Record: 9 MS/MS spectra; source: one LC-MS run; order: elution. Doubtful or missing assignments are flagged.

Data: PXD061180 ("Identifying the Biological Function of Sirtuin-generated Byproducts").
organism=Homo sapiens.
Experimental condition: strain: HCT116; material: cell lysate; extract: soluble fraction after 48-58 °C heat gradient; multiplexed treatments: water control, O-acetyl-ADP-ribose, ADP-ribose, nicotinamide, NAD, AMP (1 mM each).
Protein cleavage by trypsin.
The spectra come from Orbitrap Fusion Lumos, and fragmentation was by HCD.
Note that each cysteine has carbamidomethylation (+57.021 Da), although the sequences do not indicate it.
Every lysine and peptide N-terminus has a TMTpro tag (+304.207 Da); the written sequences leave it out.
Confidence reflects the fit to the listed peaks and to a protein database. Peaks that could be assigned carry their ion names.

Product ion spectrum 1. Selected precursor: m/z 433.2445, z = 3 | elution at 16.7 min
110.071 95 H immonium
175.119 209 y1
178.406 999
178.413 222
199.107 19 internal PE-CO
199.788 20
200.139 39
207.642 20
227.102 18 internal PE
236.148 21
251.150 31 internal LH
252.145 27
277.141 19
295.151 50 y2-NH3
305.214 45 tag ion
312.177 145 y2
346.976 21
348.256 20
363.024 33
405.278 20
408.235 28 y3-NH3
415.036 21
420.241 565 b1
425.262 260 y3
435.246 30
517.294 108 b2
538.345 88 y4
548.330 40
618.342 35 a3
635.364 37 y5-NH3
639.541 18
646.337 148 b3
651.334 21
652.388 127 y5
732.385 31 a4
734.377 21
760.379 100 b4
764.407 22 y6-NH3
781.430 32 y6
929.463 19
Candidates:
1. DPENILHR (confidence 0.99)
Molecular formula: C50[13C]7H93N15[15N]2O17 | Share of listed intensity explained: 57% | Species: Homo sapiens

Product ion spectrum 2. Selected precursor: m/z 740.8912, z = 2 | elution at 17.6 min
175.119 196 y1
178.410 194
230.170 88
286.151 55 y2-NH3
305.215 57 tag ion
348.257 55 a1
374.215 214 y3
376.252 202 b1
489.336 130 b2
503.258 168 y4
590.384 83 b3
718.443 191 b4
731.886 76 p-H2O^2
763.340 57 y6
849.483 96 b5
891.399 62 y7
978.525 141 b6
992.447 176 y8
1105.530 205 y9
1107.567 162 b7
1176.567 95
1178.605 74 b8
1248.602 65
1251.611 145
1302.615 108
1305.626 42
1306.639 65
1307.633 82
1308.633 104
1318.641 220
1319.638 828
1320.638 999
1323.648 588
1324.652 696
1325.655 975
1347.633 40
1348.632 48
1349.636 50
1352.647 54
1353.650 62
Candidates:
1. ALTQMEEAQR (confidence 0.99)
Molecular formula: C55[13C]7H106N16[15N]2O21S | Share of listed intensity explained: 30% | Species: Homo sapiens

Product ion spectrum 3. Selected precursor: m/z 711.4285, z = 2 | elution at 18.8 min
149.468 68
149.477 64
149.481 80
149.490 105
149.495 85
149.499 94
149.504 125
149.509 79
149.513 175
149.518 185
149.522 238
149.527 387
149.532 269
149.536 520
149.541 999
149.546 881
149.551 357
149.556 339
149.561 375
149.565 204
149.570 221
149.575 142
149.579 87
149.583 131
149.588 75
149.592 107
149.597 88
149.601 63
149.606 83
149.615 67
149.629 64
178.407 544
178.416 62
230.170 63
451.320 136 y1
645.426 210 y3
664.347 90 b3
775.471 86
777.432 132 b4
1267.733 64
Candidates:
1. ETEIPPK (confidence 0.80)
2. anything else (confidence 0.20)

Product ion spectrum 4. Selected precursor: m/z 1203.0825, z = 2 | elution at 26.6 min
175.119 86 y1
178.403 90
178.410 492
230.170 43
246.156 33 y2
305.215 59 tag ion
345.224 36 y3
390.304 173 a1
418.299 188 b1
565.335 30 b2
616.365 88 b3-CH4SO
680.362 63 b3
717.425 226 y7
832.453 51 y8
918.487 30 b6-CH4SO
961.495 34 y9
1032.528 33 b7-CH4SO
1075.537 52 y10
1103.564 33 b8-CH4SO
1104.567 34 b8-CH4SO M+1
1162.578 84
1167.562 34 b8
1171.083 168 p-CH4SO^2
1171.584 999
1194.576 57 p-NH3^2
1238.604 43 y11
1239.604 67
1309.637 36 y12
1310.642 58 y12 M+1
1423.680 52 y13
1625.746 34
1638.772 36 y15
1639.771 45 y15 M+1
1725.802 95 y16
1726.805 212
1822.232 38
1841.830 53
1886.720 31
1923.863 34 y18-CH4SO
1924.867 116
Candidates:
1. IM(ox)DSSQNAYNEDTSALVAR (confidence 0.99)
Molecular formula: C93[13C]7H162N26[15N]2O38S | Share of listed intensity explained: 46% | Species: Homo sapiens

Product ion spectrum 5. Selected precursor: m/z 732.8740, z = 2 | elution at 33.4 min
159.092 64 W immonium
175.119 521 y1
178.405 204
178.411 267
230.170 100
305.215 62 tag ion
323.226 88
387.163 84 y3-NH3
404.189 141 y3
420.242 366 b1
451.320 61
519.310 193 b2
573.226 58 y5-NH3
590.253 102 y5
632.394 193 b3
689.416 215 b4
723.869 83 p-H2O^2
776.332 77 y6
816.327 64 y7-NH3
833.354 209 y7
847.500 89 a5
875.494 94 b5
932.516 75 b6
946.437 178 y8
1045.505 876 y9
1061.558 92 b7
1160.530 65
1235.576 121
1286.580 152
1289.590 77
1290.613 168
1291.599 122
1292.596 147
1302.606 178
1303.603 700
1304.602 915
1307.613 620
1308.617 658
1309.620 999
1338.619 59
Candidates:
1. DVLGWGENDR (confidence 0.99)
Molecular formula: C57[13C]7H98N16[15N]2O21 | Share of listed intensity explained: 40% | Species: Homo sapiens

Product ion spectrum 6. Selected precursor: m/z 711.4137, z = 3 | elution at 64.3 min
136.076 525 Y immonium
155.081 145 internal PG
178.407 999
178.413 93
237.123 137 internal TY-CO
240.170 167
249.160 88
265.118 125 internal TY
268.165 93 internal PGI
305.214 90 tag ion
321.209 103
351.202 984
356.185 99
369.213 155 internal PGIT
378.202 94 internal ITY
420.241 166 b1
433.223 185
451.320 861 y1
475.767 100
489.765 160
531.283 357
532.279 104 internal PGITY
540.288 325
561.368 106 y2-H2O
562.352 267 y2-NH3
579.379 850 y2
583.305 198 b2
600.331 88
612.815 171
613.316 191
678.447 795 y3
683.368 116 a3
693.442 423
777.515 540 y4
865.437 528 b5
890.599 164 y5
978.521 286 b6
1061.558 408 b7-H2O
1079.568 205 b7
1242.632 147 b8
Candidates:
1. DYQPGITYIVVQK (confidence 0.99)
Molecular formula: C87[13C]14H160N18[15N]4O27 | Share of listed intensity explained: 61%

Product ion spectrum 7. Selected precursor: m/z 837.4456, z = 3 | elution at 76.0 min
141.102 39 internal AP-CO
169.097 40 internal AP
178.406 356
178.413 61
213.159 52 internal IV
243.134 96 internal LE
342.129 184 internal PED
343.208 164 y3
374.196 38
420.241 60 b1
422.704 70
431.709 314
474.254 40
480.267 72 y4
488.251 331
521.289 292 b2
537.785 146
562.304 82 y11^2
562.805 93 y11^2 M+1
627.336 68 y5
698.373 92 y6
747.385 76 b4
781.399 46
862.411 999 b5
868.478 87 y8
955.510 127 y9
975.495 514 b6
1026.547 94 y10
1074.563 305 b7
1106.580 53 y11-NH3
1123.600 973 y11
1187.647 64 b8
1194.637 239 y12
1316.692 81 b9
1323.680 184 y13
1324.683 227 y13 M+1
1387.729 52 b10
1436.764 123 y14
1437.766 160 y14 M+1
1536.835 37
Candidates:
1. DTPEDIVLEAPASGLAFHPAR (confidence 0.99)
Molecular formula: C106[13C]7H177N27[15N]2O35 | Share of listed intensity explained: 80% | Species: Homo sapiens

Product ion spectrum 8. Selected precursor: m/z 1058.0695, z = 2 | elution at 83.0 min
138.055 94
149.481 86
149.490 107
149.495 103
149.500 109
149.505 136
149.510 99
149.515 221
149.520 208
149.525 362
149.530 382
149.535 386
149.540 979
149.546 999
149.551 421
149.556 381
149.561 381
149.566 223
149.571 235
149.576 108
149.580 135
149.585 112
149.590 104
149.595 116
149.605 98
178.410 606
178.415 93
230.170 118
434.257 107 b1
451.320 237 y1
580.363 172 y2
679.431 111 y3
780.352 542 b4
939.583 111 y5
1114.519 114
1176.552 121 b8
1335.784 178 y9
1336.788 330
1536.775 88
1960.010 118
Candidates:
1. ECADPALDFLVEK (confidence 0.99)
Molecular formula: C82[13C]14H153N17[15N]4O29S | Share of listed intensity explained: 16% | Species: Homo sapiens

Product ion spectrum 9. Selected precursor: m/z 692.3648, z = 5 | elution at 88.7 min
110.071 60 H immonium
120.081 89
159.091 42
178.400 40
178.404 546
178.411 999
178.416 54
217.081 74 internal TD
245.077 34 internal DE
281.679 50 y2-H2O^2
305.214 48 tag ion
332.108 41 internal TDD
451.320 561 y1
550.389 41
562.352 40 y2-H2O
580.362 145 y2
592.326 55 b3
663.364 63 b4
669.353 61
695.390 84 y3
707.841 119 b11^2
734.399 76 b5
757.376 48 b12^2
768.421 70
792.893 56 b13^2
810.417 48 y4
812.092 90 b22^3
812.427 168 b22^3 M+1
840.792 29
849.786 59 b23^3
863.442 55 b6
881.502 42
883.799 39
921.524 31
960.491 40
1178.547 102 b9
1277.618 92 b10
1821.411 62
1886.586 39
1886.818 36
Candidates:
1. EASAAEEADVHVAVVVRPGNAGLTDDEK (confidence 0.99)
Molecular formula: C135[13C]14H243N37[15N]4O52 | Share of listed intensity explained: 49% | Species: Homo sapiens